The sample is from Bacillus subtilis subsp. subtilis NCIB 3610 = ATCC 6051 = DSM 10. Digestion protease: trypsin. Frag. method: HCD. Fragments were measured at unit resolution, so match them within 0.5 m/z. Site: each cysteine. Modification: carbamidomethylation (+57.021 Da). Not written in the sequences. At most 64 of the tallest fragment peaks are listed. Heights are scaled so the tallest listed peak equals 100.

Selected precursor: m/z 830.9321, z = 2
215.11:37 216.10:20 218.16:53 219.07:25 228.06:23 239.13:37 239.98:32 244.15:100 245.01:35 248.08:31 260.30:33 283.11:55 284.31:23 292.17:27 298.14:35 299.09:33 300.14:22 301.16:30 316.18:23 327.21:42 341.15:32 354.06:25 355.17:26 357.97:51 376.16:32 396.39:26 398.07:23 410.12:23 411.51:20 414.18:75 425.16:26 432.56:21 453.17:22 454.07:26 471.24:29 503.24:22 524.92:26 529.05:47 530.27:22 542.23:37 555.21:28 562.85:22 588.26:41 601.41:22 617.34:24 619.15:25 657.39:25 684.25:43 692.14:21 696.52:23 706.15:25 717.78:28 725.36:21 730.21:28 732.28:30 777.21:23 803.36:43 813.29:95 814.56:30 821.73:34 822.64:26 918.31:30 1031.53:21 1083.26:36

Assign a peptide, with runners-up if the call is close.
DGKIDYDAVAAAINPK
Reliability: 99%

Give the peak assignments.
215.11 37 none
216.10 20 none
218.16 53 none
219.07 25 none
228.06 23 none
239.13 37 none
239.98 32 none
244.15 100 y2
245.01 35 none
248.08 31 none
260.30 33 none
283.11 55 b3-H2O
284.31 23 none
292.17 27 none
298.14 35 none
299.09 33 none
300.14 22 none
301.16 30 b3
316.18 23 none
327.21 42 none
341.15 32 none
354.06 25 none
355.17 26 none
357.97 51 y3
376.16 32 none
396.39 26 none
398.07 23 none
410.12 23 none
411.51 20 none
414.18 75 b4
425.16 26 none
432.56 21 none
453.17 22 y4-H2O
454.07 26 none
471.24 29 y4
503.24 22 none
524.92 26 none
529.05 47 b5
530.27 22 none
542.23 37 y5
555.21 28 none
562.85 22 none
588.26 41 none
601.41 22 none
617.34 24 none
619.15 25 none
657.39 25 none
684.25 43 y7
692.14 21 b6
696.52 23 none
706.15 25 none
717.78 28 none
725.36 21 none
730.21 28 none
732.28 30 none
777.21 23 none
803.36 43 none
813.29 95 none
814.56 30 none
821.73 34 precursor-H2O(2+)
822.64 26 none
918.31 30 none
1031.53 21 none
1083.26 36 none

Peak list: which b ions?
b3, b4, b5 and b6.

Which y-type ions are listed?
y2, y3, y4, y5 and y7.

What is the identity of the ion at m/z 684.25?
m/z 684.25 is identified as y7, representing the last 7 residues (AAAINPK), charge 1+.

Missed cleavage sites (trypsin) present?
1: after K3.